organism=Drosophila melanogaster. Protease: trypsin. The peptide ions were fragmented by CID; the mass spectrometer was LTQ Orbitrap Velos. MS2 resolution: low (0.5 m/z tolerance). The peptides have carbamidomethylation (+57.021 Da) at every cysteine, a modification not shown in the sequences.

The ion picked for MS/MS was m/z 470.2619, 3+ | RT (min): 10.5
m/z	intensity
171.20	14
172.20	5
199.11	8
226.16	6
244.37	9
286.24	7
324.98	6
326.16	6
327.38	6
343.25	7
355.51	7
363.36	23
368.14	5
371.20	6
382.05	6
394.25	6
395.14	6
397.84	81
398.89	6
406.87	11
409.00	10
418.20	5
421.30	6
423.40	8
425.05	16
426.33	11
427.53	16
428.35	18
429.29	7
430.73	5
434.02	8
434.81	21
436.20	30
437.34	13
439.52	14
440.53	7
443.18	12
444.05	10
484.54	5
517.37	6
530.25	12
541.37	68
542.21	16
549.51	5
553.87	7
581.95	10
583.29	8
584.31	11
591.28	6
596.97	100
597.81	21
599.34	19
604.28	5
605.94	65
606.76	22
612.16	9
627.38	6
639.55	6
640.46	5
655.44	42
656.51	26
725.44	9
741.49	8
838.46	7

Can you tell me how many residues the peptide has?
Number of residues: 12.

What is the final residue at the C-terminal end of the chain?
Lysine (K).

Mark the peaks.
* 171.20 = a2
* 199.11 = b2
* 226.16 = y2-H2O
* 244.37 = y2
* 425.05 = b4
* 428.35 = y7++
* 541.37 = y9++
* 583.29 = b10++
* 596.97 = y10-H2O++
* 599.34 = y5
* 605.94 = y10++
* 655.44 = y11++

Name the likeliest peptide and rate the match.
VVEPEKKPEEPK (secure)